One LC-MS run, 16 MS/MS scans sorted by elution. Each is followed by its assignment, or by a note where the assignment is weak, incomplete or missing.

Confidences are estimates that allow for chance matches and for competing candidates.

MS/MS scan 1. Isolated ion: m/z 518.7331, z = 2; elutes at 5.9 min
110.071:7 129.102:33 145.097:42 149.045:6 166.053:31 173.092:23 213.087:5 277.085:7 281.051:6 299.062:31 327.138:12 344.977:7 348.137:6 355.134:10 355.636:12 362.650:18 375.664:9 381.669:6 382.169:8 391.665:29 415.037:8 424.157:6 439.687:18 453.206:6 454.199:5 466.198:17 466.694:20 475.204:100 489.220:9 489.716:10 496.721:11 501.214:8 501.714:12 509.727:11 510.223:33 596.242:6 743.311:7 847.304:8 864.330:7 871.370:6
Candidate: none found

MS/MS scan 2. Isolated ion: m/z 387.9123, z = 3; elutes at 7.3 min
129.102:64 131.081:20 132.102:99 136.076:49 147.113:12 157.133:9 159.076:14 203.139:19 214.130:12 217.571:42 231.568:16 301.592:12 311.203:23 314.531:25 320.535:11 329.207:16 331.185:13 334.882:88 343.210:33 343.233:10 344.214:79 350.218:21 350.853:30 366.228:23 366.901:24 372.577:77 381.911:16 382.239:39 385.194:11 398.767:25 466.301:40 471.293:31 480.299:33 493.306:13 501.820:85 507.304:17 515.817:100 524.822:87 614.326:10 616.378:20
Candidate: not identified

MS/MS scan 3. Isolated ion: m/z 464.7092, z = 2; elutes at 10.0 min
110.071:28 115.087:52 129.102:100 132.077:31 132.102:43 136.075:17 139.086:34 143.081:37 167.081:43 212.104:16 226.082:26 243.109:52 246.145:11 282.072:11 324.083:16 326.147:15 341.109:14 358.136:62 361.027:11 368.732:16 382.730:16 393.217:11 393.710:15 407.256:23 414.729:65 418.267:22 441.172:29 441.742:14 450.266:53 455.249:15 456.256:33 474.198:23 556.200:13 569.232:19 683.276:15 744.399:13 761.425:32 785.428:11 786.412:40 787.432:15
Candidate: unknown

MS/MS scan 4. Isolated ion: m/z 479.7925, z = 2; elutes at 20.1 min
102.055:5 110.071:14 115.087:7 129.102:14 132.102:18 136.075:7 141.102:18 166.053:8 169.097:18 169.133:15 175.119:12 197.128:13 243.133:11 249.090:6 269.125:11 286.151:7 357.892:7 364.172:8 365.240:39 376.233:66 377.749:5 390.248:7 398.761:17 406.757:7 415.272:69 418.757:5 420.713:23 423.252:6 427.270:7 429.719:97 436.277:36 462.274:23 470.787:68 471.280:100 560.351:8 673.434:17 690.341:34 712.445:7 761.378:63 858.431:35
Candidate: unknown

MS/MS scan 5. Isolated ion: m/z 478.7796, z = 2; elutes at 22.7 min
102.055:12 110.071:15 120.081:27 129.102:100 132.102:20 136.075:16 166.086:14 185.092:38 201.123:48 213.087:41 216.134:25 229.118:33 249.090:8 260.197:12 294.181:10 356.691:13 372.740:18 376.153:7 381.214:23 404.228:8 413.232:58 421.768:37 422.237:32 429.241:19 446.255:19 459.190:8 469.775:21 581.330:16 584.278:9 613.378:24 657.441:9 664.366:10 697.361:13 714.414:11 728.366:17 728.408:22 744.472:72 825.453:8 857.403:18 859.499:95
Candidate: PDSQRLKL 95%
Monoisotopic mass: 955.5451 Da
Mass error: -0.5 ppm
Cleavages seen: 6 of 7
Order taken from the database: Q4-R5
Annotation: [(859.499, "y7"), (744.472, "y6"), (413.232, "b7(2+)"), (213.087, "b2"), (185.092, "a2"), (469.775, "precursor-H2O(2+)"), (132.102, "y1"), (372.740, "y6(2+)"), (697.361, "b6"), (260.197, "y2"), (657.441, "y5"), (584.278, "b5"), (825.453, "b7"), (404.228, "b7-H2O(2+)")]

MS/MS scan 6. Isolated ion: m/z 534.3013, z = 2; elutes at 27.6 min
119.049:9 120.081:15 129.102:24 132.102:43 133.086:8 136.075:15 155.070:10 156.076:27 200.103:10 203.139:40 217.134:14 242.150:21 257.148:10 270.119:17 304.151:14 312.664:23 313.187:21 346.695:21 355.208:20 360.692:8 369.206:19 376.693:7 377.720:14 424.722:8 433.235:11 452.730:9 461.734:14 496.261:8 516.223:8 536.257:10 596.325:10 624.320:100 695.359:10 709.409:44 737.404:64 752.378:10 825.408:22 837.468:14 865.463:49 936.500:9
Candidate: GPRNAQIQAL 90%
Monoisotopic mass: 1066.5883 Da
Mass error: -0.3 ppm
Cleavages seen: 5 of 9
Order taken from the database: G1-A5
Annotation: [(624.320, "b6"), (737.404, "b7"), (865.463, "b8"), (709.409, "a7"), (132.102, "y1"), (203.139, "y2"), (312.664, "b6(2+)"), (242.150, "int(QI)"), (313.187, "y3-H2O"), (369.206, "b7(2+)"), (837.468, "a8"), (304.151, "b6-NH3(2+)"), (433.235, "b8(2+)"), (596.325, "a6"), (200.103, "int(AQ)"), (936.500, "b9"), (424.722, "b8-NH3(2+)"), (360.692, "b7-NH3(2+)"), (496.261, "b5")]

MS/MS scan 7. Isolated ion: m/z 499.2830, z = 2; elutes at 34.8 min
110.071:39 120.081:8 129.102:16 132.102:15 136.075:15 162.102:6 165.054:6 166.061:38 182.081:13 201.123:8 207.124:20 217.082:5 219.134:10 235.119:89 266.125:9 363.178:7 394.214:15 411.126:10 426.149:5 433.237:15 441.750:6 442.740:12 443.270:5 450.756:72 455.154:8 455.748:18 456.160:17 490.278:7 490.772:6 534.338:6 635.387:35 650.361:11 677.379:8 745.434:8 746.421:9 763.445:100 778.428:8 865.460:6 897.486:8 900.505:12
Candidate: PHQTFVRL 95%
Monoisotopic mass: 996.5505 Da
Mass error: +0.9 ppm
Cleavages seen: 5 of 7
Order taken from the database: F5-R7
Annotation: [(763.445, "y6"), (235.119, "b2"), (450.756, "y7(2+)"), (110.071, "H immonium"), (635.387, "y5"), (207.124, "a2"), (132.102, "y1"), (900.505, "y7"), (266.125, "int(HQ)"), (746.421, "y6-NH3"), (120.081, "F immonium"), (745.434, "y6-H2O"), (490.278, "precursor-H2O(2+)"), (363.178, "b3"), (534.338, "y4"), (441.750, "y7-H2O(2+)"), (490.772, "precursor-NH3(2+)")]

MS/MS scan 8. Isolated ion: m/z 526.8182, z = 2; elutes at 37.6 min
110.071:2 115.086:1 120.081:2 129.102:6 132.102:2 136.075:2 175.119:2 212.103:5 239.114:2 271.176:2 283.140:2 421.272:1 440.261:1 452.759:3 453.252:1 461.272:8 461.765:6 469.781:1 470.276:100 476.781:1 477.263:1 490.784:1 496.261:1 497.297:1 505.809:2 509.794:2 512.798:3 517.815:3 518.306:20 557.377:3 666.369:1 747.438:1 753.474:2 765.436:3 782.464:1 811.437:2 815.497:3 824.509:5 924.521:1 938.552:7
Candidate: PNAGRGLVRL 95%
Monoisotopic mass: 1051.6251 Da
Mass error: -3.1 ppm
Cleavages seen: 6 of 9
Order taken from the database: P1-N2, G4-R5, G6-L7
Annotation: [(518.306, "precursor-NH3(2+)"), (461.272, "b9(2+)"), (938.552, "y9-NH3"), (824.509, "y8-NH3"), (212.103, "b2"), (517.815, "precursor-H2O(2+)"), (557.377, "y5"), (765.436, "b8"), (452.759, "b9-NH3(2+)"), (753.474, "y7-NH3"), (271.176, "y2-NH3"), (132.102, "y1"), (283.140, "b3"), (421.272, "y8(2+)"), (469.781, "y9-NH3(2+)"), (496.261, "b5"), (666.369, "b7")]

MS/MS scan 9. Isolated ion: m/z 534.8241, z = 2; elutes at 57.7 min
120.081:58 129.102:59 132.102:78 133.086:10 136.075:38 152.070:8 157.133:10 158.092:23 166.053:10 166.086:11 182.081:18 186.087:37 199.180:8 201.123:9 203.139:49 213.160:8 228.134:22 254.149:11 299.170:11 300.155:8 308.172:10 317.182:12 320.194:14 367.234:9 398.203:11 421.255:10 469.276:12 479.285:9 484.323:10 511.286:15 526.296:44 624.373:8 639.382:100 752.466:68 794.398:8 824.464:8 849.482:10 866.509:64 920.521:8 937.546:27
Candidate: KPSNVLINAL 95%
Monoisotopic mass: 1067.6339 Da
Mass error: -0.2 ppm
Cleavages seen: 5 of 9
Order taken from the database: K1-V5
Annotation: [(639.382, "b6"), (132.102, "y1"), (752.466, "b7"), (866.509, "b8"), (203.139, "y2"), (526.296, "b5"), (186.087, "int(NA)"), (937.546, "b9"), (158.092, "int(NA-CO)"), (228.134, "int(IN)"), (511.286, "int(PSNVL)"), (320.194, "b6(2+)"), (469.276, "b9(2+)"), (317.182, "y3"), (398.203, "int(PSNV)"), (299.170, "y3-H2O"), (849.482, "b8-NH3"), (300.155, "y3-NH3"), (920.521, "b9-NH3"), (624.373, "int(PSNVLI)"), (213.160, "int(VL)")]

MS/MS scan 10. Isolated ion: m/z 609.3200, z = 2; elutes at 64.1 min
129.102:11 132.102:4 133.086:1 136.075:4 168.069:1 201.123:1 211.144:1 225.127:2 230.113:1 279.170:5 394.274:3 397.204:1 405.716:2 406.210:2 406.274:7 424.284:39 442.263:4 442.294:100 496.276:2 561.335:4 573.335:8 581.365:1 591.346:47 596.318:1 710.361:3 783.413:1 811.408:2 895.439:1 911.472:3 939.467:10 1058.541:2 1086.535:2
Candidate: YRYLNTQFI 90%
Monoisotopic mass: 1216.6241 Da
Mass error: +1.1 ppm
Cleavages seen: 5 of 8
Order taken from the database: Y1-L4
Annotation: [(939.467, "b7"), (279.170, "y2"), (136.075, "Y immonium"), (132.102, "y1"), (710.361, "b5"), (911.472, "a7"), (811.408, "b6"), (1086.535, "b8"), (406.210, "b6(2+)"), (1058.541, "a8"), (596.318, "b4"), (397.204, "b6-H2O(2+)"), (783.413, "a6")]

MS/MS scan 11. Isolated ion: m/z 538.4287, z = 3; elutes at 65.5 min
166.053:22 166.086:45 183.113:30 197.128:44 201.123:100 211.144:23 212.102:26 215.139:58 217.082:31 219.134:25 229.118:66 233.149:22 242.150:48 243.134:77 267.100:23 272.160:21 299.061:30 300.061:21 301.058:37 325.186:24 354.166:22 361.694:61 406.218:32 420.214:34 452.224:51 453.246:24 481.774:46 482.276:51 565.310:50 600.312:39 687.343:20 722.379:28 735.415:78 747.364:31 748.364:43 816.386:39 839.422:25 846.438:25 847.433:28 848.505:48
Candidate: none found

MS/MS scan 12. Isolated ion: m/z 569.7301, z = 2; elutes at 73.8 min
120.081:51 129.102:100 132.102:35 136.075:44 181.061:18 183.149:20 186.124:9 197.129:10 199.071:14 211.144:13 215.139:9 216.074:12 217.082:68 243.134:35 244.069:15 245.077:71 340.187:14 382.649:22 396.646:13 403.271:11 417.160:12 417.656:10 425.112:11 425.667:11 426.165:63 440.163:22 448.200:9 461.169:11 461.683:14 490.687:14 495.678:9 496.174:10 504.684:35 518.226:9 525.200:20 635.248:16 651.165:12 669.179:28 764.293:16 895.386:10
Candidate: unknown

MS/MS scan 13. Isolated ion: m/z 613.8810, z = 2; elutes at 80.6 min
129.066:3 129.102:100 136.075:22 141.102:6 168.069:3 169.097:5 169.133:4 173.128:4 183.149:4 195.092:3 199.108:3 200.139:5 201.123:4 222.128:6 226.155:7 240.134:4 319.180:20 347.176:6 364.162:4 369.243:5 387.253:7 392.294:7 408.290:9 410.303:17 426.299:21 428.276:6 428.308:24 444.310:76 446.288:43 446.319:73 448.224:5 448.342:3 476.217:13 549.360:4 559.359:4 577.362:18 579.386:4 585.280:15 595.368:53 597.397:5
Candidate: no peptide assigned

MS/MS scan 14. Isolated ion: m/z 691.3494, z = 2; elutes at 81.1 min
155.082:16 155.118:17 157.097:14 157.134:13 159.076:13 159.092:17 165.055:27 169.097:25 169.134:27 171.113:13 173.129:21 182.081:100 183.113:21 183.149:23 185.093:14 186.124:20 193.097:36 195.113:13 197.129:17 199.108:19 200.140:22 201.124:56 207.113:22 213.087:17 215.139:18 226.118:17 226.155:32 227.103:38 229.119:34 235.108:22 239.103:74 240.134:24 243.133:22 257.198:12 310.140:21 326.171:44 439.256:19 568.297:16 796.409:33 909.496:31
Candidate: EVIEPEVLYAGY 95%
Monoisotopic mass: 1380.6813 Da
Mass error: +2.1 ppm
Cleavages seen: 7 of 11
Order taken from the database: E1-V2, I3-P5, E6-V7
Annotation: [(182.081, "y1"), (239.103, "y2"), (201.124, "a2"), (326.171, "int(PEV)"), (229.119, "b2"), (796.409, "b7"), (909.496, "b8"), (310.140, "y3"), (439.256, "int(VIEP)"), (568.297, "b5")]

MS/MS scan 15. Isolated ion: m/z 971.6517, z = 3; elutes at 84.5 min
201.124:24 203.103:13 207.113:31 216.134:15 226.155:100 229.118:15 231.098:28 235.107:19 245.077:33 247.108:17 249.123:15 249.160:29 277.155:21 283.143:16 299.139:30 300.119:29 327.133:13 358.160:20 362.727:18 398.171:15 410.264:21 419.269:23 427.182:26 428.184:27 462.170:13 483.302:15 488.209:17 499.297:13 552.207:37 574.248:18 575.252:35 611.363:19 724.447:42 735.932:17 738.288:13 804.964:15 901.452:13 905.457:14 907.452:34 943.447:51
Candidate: unknown

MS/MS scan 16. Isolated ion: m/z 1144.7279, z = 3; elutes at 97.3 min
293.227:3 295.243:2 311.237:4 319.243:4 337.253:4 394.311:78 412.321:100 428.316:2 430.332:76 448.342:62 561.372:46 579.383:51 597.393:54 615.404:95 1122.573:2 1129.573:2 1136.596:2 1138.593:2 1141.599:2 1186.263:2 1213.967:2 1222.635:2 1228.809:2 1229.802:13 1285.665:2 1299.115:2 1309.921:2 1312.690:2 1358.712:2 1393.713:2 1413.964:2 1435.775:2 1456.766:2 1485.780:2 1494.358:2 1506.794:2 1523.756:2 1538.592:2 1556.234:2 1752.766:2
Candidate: not identified

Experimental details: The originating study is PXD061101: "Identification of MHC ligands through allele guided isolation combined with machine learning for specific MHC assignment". Source organism: Homo sapiens. Which protease was used? None; the peptides were measured undigested. Mass spectrometer Q Exactive, fragmentation HCD.